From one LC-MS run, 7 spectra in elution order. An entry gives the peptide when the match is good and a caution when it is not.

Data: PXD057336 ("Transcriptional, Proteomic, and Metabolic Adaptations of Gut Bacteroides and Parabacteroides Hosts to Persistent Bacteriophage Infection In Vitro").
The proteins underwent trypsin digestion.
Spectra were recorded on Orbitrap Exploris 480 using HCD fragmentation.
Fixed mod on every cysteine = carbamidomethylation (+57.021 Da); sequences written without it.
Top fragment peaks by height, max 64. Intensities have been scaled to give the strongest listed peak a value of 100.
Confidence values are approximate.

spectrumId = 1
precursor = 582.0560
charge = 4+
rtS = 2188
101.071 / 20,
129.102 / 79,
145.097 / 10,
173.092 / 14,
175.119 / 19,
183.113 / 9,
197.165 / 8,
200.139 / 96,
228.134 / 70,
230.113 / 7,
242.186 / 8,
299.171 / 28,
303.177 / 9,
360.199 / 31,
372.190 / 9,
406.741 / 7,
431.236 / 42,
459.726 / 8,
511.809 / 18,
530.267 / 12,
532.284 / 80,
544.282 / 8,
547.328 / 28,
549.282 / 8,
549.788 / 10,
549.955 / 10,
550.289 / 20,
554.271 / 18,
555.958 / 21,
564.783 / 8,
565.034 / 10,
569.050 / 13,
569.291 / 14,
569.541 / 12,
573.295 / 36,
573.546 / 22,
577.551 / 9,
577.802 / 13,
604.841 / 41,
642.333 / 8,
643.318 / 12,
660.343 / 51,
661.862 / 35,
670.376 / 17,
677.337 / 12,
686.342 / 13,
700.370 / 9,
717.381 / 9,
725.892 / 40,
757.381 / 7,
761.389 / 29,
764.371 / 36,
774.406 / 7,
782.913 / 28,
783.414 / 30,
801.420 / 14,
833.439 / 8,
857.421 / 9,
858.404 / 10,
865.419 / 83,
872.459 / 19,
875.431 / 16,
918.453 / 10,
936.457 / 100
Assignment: KLTAANGRPIADNQNTQTAGQR
Estimated probability: 99%
Alternative assignments: none found
Share of listed intensity explained: 45%
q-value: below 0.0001
Assignments:
175.119,y1
303.177,y2
360.199,y3
431.236,y4
532.284,y5
660.343,y6
761.389,y7
875.431,y8
242.186,b2
406.741,b8 2+
511.809,b10 2+
547.328,b11 2+
604.841,b12 2+
661.862,b13 2+
725.892,b14 2+
782.913,b15 2+
833.439,b16 2+
555.958,b16 3+
642.333,y6-H2O
643.318,y6-NH3
372.190,y7-H2O 2+
857.421,y8-H2O
858.404,y8-NH3
717.381,b14-NH3 2+
774.406,b15-NH3 2+
577.551,precursor-H2O 4+
577.802,precursor-NH3 4+
145.097,int TA-CO
173.092,int TA
230.113,int TQ
101.071,imm. Q
783.414,b15 2+ isotope
Looks chimeric with: NLATSQM(ox)VQR/2 at m/z 582.29, with b2 228.134, b3 299.171, y4 549.282, y5 677.337, y6 764.371, y7 865.419, y8 936.457

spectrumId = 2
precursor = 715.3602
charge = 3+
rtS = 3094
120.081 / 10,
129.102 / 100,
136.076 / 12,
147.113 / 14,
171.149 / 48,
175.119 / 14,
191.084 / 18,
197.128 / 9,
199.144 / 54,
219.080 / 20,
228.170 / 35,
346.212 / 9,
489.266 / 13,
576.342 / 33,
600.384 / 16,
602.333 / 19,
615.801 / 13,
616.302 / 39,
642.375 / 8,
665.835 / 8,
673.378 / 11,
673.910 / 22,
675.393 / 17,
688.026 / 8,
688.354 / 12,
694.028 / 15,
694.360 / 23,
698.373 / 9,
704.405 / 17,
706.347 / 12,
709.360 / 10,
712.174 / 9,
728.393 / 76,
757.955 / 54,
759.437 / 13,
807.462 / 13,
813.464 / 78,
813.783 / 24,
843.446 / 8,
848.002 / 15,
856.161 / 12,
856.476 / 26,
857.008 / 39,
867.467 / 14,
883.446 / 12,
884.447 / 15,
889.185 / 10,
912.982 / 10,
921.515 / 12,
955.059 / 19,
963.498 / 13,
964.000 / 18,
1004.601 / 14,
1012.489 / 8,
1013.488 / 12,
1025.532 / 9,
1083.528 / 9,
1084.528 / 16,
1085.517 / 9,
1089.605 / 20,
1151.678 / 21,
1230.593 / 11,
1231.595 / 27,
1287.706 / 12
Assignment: M(ox)ATIDKLTNDGTYSNLSKR
Estimated probability: 90%
Alternative assignments: none found
Share of listed intensity explained: 15%
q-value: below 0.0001
Assignments:
175.119,y1
704.405,y6
867.467,y7
1025.532,y9
912.982,y16 2+
963.498,y17 2+
219.080,b2
191.084,a2
694.028,precursor-CH4SO 3+
709.360,precursor-H2O 3+
136.076,imm. Y
694.360,precursor-CH4SO 3+ isotope
964.000,y17 2+ isotope
Looks chimeric with: VVFAEGSHPNMLK/2 at m/z 714.87, with y1 147.113, b2 199.144, b3 346.212, y5 602.333, y8 883.446, y9 1012.489, y10 1083.528, y11 1230.593

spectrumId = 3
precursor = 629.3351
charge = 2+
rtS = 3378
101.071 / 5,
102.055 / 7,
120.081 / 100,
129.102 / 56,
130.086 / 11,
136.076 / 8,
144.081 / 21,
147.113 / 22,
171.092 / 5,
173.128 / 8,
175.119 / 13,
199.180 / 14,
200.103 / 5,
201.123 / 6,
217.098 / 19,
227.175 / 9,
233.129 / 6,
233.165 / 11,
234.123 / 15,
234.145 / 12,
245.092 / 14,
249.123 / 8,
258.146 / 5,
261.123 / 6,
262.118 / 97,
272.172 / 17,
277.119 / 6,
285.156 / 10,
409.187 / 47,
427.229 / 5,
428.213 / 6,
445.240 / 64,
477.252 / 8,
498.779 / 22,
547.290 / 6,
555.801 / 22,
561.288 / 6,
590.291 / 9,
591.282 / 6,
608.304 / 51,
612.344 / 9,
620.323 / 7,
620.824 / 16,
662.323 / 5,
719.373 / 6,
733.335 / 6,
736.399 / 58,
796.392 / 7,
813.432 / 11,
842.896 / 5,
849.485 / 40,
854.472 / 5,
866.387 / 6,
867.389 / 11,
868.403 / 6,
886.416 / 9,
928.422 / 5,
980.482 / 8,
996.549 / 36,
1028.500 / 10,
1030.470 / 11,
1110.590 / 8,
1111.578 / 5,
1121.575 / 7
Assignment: FNFIKYPNSK
Estimated probability: 99%
Alternative assignments: none found
Share of listed intensity explained: 72%
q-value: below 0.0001
Assignments:
147.113,y1
234.145,y2
445.240,y4
608.304,y5
736.399,y6
849.485,y7
996.549,y8
498.779,y8 2+
1110.590,y9
555.801,y9 2+
262.118,b2
409.187,b3
813.432,b6
129.102,y1-H2O
130.086,y1-NH3
427.229,y4-H2O
428.213,y4-NH3
590.291,y5-H2O
591.282,y5-NH3
719.373,y6-NH3
547.290,y9-NH3 2+
245.092,b2-NH3
234.123,a2
620.323,precursor-H2O 2+
620.824,precursor-NH3 2+
233.129,int YP-CO
261.123,int YP
120.081,imm. F
136.076,imm. Y

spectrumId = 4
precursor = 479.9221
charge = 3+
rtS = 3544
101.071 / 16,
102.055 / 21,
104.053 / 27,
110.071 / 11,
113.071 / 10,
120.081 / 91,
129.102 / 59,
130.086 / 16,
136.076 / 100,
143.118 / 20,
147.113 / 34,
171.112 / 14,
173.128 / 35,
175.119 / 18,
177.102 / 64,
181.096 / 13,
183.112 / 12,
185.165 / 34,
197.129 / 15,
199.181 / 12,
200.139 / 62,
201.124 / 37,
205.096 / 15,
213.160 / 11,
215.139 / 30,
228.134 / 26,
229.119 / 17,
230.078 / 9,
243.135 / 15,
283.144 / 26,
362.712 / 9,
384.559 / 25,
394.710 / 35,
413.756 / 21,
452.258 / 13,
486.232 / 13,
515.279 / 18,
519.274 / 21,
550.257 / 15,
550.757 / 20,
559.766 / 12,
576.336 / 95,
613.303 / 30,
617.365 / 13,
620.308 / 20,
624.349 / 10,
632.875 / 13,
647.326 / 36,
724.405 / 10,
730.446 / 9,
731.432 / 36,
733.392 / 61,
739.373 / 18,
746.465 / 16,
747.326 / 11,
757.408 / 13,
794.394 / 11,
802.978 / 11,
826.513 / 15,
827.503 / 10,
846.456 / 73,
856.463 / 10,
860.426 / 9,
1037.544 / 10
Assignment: VIGMGGALDSSRFK
Estimated probability: 90%
Alternative assignments: none found
Share of listed intensity explained: 22%
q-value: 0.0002
Assignments:
147.113,y1
624.349,y5
739.373,y6
1037.544,y10
519.274,y10 2+
613.303,y12 2+
213.160,b2
129.102,y1-H2O
130.086,y1-NH3
185.165,a2
104.053,imm. M
120.081,imm. F

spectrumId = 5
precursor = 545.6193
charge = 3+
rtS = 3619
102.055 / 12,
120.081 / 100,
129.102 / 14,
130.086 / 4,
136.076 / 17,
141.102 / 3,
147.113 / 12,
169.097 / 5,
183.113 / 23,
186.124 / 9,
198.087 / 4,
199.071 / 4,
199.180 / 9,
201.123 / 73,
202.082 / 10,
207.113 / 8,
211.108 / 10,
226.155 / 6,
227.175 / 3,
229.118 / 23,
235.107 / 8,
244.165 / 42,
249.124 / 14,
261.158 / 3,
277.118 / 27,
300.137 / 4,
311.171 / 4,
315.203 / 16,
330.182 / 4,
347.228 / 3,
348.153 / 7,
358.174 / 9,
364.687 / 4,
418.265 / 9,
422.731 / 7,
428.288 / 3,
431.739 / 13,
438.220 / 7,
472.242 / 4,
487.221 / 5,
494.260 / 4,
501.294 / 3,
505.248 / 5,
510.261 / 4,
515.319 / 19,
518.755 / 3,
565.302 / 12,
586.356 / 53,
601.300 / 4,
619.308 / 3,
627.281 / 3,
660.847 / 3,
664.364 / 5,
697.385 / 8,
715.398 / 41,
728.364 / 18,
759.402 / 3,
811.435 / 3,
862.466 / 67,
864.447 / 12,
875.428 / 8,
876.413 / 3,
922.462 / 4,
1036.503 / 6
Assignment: SNIVGKPMAALM(ox)MQK
Estimated probability: 35%
Alternative assignments: SNIVGKPM(ox)AALMMQK, 30%; SNIVGKPMAALMM(ox)QK, 25%
These differ only in where the modification sits.
Assignments, assuming the first:
147.113,y1
1036.503,y9
518.755,y9 2+
660.847,y12 2+
202.082,b2
129.102,y1-H2O
130.086,y1-NH3
Looks chimeric with: ESFYM(ox)ASLK/2 at m/z 546.26, with y3 347.228, y4 418.265, y5 565.302, y6 728.364

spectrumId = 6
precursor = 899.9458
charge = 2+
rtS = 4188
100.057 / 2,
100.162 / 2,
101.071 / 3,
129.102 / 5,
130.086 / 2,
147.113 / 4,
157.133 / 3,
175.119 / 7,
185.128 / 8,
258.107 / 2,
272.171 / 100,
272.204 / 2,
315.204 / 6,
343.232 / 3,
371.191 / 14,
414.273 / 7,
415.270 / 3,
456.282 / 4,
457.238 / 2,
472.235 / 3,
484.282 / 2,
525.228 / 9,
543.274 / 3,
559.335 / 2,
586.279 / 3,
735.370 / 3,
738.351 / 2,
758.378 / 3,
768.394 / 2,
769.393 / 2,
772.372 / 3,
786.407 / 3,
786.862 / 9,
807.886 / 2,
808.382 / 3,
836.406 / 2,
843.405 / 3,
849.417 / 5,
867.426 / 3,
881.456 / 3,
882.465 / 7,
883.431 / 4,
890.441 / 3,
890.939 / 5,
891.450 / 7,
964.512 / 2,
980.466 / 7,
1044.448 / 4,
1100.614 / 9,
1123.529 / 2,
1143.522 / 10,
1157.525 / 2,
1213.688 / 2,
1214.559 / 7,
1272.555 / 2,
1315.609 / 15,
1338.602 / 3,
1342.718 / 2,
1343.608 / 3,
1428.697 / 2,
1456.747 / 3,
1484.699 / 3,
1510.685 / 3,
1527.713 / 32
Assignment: IAADITAYMNGYKDPR
Estimated probability: 99%
Alternative assignments: none found
Share of listed intensity explained: 62%
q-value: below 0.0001
Assignments:
175.119,y1
272.171,y2
735.370,y6
849.417,y7
980.466,y8
1143.522,y9
1214.559,y10
1315.609,y11
1428.697,y12
772.372,y13 2+
807.886,y14 2+
843.405,y15 2+
185.128,b2
371.191,b4
484.282,b5
1527.713,b14
1510.685,b14-NH3
157.133,a2
456.282,a5
890.939,precursor-H2O 2+
258.107,int AAD
808.382,y14 2+ isotope

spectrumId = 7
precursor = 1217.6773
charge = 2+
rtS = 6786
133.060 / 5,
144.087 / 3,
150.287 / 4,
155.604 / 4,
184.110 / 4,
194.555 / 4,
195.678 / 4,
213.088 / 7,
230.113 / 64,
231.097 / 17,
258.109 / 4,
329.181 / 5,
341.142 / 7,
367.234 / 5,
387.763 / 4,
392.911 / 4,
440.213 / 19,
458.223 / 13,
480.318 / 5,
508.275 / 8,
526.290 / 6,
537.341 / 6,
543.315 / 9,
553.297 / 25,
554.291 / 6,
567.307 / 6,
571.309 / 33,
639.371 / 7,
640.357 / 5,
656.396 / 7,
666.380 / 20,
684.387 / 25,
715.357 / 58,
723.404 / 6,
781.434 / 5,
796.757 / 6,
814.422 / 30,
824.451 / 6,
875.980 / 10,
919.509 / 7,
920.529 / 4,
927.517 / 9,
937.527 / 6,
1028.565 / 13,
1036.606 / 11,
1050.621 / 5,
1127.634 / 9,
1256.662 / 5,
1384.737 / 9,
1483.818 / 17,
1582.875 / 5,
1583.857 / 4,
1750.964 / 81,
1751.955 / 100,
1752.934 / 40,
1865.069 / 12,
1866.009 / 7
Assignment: AGETVLLPAVVQEVTIVPEEGGVK
Estimated probability: 99%
Alternative assignments: none found
Share of listed intensity explained: 76%
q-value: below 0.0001
Assignments:
715.357,y7
814.422,y8
927.517,y9
1028.565,y10
1127.634,y11
1256.662,y12
1384.737,y13
1483.818,y14
1582.875,y15
1750.964,y17
875.980,y17 2+
258.109,b3
458.223,b5
571.309,b6
684.387,b7
781.434,b8
1050.621,b11
341.142,b4-H2O
440.213,b5-H2O
553.297,b6-H2O
666.380,b7-H2O
230.113,a3
543.315,a6
656.396,a7
213.088,int ET-H2O
231.097,int ET
367.234,int PAVV
1751.955,y17 isotope